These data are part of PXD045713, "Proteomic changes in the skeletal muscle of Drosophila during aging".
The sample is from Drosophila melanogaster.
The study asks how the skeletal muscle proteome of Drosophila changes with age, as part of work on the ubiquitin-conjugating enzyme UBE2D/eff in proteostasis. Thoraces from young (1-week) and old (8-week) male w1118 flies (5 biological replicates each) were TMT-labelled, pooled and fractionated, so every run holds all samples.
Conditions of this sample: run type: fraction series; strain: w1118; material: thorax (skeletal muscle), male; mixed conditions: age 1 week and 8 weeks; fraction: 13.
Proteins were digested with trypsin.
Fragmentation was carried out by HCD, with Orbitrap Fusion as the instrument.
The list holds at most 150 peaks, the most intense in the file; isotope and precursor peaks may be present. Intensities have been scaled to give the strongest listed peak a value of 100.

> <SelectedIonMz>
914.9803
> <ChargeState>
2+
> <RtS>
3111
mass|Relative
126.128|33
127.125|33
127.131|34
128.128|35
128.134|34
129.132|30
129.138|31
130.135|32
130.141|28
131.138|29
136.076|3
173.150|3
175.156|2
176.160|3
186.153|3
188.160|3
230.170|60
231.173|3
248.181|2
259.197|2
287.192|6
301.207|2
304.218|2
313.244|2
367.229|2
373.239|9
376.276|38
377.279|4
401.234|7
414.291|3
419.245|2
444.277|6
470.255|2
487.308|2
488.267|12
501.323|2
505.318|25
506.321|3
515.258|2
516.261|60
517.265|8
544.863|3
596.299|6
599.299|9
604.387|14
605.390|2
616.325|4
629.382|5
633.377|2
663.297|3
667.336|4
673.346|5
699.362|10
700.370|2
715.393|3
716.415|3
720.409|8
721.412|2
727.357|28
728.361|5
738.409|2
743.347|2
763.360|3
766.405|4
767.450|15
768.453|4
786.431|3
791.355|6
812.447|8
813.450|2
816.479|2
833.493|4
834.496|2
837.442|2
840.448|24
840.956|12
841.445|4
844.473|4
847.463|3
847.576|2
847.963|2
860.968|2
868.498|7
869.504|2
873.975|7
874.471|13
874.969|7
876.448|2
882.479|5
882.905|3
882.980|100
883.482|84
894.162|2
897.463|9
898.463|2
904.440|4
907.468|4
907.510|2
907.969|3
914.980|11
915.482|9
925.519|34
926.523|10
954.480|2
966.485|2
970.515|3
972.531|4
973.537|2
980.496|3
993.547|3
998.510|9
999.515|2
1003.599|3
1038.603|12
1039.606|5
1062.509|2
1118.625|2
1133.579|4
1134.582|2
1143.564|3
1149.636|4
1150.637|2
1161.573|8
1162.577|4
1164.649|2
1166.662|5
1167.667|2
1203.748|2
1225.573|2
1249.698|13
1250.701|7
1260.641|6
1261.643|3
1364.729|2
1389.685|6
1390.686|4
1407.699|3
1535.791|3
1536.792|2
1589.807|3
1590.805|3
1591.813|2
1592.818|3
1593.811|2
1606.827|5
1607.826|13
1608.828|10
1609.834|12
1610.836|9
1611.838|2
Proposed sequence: [TMT6plex]-GNDM[Oxidation]QIGTYVEK[TMT6plex]
Assignment confidence: almost certain, 99%
Modifications: a TMT 6/10/11-plex tag on the N-terminus, oxidation on M4 and a TMT 6/10/11-plex tag on K12
Theoretical neutral mass: 1827.9442 Da
Precursor error: +1.0 ppm
Matched intensity: 76%
Cleavages seen: 11 of 11
Observed mass: 1827.946 Da
Identified fragments:
  126.128 reporter ion
  127.125 reporter ion
  127.131 reporter ion
  128.128 reporter ion
  128.134 reporter ion
  129.132 reporter ion
  129.138 reporter ion
  130.135 reporter ion
  130.141 reporter ion
  131.138 reporter ion
  136.076 Y immonium
  230.170 cleaved tag
  231.173 cleaved tag 13C
  259.197 a1
  287.192 b1
  373.239 a2
  376.276 y1
  377.279 y1 13C
  401.234 b2
  487.308 y2-H2O
  488.267 a3
  505.318 y2
  506.321 y2 13C
  516.261 b3
  517.265 b3 13C
  599.299 b4-CH4SO
  604.387 y3
  605.390 y3 13C
  663.297 b4
  727.357 b5-CH4SO
  728.361 b5-CH4SO 13C
  763.360 a5
  767.450 y4
  768.453 y4 13C
  791.355 b5
  868.498 y5
  869.504 y5 13C
  876.448 a6
  882.980 precursor-CH4SO++
  883.482 precursor-CH4SO++ 13C
  897.463 b7-CH4SO
  898.463 b7-CH4SO 13C
  904.440 b6
  907.510 y6-H2O
  914.980 precursor++
  915.482 precursor++ 13C
  925.519 y6
  926.523 y6 13C
  998.510 b8-CH4SO
  999.515 b8-CH4SO 13C
  1038.603 y7
  1039.606 y7 13C
  1062.509 b8
  1149.636 y8-NH3
  1150.637 y8-NH3 13C
  1161.573 b9-CH4SO
  1162.577 b9-CH4SO 13C
  1166.662 y8
  1167.667 y8 13C
  1225.573 b9
  1249.698 y9-CH4SO
  1250.701 y9-CH4SO 13C
  1260.641 b10-CH4SO
  1261.643 b10-CH4SO 13C
  1364.729 y10-CH4SO
  1389.685 b11-CH4SO
  1390.686 b11-CH4SO 13C